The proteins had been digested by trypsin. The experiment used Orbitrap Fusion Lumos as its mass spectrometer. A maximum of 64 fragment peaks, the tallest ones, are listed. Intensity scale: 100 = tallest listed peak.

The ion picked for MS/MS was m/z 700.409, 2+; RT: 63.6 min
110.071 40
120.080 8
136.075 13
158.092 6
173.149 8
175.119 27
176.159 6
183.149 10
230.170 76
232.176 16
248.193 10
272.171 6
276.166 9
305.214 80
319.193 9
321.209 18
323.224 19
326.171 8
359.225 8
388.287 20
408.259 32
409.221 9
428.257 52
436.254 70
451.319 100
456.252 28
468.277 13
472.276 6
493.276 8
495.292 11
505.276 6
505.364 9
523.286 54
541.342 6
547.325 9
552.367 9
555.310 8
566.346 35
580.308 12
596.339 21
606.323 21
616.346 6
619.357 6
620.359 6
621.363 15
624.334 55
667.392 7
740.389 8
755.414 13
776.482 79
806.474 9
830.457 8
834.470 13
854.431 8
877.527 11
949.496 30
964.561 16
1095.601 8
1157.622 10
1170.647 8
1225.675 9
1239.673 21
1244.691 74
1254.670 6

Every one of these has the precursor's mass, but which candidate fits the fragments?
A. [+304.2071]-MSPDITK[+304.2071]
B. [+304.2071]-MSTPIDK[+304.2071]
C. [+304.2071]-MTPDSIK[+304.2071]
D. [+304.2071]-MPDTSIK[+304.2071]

Result: B, [+304.2071]-MSTPIDK[+304.2071]. b and y ions matched to peaks: 7 for A, 10 for B, 4 for C and 4 for D.

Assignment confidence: 95%
Peak identities:
305.21  whole tag
326.17  int. PID
408.26  a1
436.25  b1
451.32  y1
495.29  a2
505.28  b2-18
523.29  b2
566.35  y2
596.34  a3
606.32  b3-18
624.33  b3
776.48  y4
806.47  a5
834.47  b5
877.53  y5
949.50  b6
964.56  y6